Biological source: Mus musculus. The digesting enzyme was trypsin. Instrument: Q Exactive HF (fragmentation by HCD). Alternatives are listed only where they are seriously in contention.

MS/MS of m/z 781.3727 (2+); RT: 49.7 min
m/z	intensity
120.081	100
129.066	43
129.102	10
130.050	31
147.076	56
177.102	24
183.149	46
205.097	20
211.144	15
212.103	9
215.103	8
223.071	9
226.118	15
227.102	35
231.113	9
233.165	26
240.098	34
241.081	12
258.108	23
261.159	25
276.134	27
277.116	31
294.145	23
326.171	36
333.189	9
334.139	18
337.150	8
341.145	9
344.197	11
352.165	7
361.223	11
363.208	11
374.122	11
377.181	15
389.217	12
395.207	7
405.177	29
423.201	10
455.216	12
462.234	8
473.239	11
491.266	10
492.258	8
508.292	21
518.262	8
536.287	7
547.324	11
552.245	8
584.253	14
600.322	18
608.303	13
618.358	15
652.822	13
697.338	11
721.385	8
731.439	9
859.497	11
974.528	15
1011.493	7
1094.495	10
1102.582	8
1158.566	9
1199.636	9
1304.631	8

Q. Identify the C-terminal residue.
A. The residue is glutamine (Q).

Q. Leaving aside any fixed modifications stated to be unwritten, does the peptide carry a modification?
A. No reportable modification.

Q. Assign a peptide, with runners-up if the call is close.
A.
  EQPLDEELKDAFQ - 99%

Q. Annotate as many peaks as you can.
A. 120.08 -> imm. F | 147.08 -> y1 | 129.07 -> y1-H2O | 326.17 -> int. PLD | 240.10 -> b2-H2O | 277.12 -> y2-NH3 | 130.05 -> y1-NH3 | 276.13 -> y2-H2O | 258.11 -> b2 | 294.15 -> y2 | 334.14 -> int. DAF | 584.25 -> int. PLDEE | 608.30 -> y5 | 652.82 -> y11^2 | 241.08 -> b2-NH3 | 455.22 -> int. PLDE | 697.34 -> int. PLDEEL | 374.12 -> int. DEE | 1094.50 -> y9 | 1304.63 -> y11 | 721.39 -> y6 | 337.15 -> b3-H2O | 462.23 -> int. KDAF

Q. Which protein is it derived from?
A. Sodium/potassium-transporting ATPase subunit alpha-1 (Atp1a1, Q8VDN2), residues 527 to 539.

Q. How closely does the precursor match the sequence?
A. theoretical_mz=781.3727; error=+0.1 ppm.

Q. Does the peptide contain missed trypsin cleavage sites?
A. The count is 1, after K9.

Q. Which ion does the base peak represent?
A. m/z 120.081 is due to imm. F, that is, the immonium ion of phenylalanine.